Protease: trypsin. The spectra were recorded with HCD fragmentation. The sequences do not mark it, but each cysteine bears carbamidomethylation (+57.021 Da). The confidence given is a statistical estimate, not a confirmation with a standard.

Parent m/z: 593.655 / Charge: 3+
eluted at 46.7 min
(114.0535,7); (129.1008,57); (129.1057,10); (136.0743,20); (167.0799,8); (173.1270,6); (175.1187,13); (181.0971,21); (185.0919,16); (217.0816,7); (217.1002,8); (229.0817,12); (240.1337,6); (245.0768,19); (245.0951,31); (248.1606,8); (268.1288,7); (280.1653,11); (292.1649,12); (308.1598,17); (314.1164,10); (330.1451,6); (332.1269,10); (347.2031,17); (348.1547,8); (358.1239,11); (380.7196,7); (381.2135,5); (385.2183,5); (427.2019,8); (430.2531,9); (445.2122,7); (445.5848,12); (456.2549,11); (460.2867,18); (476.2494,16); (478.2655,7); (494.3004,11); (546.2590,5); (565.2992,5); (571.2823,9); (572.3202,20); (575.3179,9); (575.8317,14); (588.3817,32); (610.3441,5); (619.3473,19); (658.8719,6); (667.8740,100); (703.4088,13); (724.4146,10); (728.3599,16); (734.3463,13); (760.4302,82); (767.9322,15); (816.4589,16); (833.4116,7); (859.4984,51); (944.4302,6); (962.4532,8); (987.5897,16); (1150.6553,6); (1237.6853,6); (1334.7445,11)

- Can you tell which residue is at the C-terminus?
  Arginine, symbol R.

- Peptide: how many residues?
  Number of residues: 16.

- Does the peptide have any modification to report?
  Yes: oxidation on M1.

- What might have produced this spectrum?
  M(+15.99)PSLPSYKVGDKIATR (prob. 99%)

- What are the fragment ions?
  175.1187,y1 +R
347.2031,y3 +AT
460.2867,y4 +I
588.3817,y5 +K
703.4088,y6 +D
760.4302,y7 +G
380.7196,y7(2+)
859.4984,y8 +V
430.2531,y8(2+)
987.5897,y9 +K
494.3004,y9(2+)
1150.6553,y10 +Y
575.8317,y10(2+)
1237.6853,y11 +S
619.3473,y11(2+)
1334.7445,y12 +P
667.8740,y12(2+)
724.4146,y13(2+) +L
767.9322,y14(2+) +S
816.4589,y15(2+) +P
245.0951,b2 +M(+15.99)P
332.1269,b3 +S
445.2122,b4 +L
610.3441,y11-H2O(2+)
658.8719,y12-H2O(2+)
181.0971,b2-CH4SO
268.1288,b3-CH4SO
314.1164,b3-H2O
381.2135,b4-CH4SO
427.2019,b4-H2O
478.2655,b5-CH4SO
565.2992,b6-CH4SO
728.3599,b7-CH4SO
217.1002,a2
572.3202,prec-CH4SO(3+)
167.0799,int(PS-H2O)
185.0919,int(PS)
292.1649,int(YK)
330.1451,int(PSY-H2O)
348.1547,int(PSY)
476.2494,int(PSYK)
575.3179,int(PSYKV)
136.0743,imm. Y

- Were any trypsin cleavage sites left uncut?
  2, C-terminal to K8 and K12.

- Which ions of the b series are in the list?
  b2, b3 and b4.

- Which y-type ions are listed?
  y1, y3, y4, y5, y6, y7, y8, y9, y10, y11, y12, y13, y14 and y15.

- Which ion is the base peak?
  Peak m/z 667.8740 -> y12(2+): the last 12 residues (PSYKVGDKIATR), charge 2+.